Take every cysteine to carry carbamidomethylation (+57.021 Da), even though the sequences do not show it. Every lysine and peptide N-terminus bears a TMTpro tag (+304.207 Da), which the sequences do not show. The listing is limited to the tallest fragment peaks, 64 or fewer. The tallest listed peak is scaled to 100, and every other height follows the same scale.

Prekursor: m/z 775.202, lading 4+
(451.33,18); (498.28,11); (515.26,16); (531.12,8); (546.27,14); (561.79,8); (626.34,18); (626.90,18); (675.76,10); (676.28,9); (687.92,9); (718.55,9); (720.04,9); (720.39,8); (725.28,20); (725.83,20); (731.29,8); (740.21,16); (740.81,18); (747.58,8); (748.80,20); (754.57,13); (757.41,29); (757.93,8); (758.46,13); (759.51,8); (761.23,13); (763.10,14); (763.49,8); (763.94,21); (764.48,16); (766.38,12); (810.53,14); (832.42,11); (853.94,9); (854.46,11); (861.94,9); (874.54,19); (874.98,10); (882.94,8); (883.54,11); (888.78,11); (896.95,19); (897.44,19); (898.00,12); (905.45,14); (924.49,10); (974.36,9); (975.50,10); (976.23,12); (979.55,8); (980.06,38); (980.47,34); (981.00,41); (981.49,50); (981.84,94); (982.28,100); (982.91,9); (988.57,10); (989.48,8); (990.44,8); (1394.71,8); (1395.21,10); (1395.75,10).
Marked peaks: 720.39 -> y3 +LKR, 924.49 -> y13++, 988.57 -> y14++ +E, 561.79 -> b4++, 626.34 -> b5++ +E, 832.42 -> b9++ or y4-NH3, 980.06 -> y14-NH3++ or y14-H2O++
Proposed peptide: EKQQEVEAITLELEELKR, 99%
PTMs: only the fixed ones | Formula: C118[13C]21H236N28[15N]6O43 | Calculated mass: 3096.7852 Da | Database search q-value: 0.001 | Protein match: Structural maintenance of chromosomes protein 2 (SMC2, O95347) | Protein positions: 814-831 | Observed mass: 3096.779 Da | Residues whose order the peaks leave open: E1-Q4, V6-E15, L16-R18

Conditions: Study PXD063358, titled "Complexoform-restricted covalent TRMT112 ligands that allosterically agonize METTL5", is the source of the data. Organism(s): Homo sapiens. Conditions of this sample: strain: Ramos; material: cells; extract: streptavidin enrichment of probe-labelled proteins (protein-directed ABPP); method: TMT multiplex, MS3, Orbitrap; multiplexed conditions: DMSO or competitors FWG-1A, FWG-1B, FWG-2A, FWG-2B (50 µM, 3 h) followed by alkyne probes FWG-3A, FWG-3B, FWG-4A, FWG-4B (10 µM, 1 h); fraction: 07. enzyme=trypsin. Fragmentation was done with CID. Expect fragment mass errors of up to 0.5 m/z.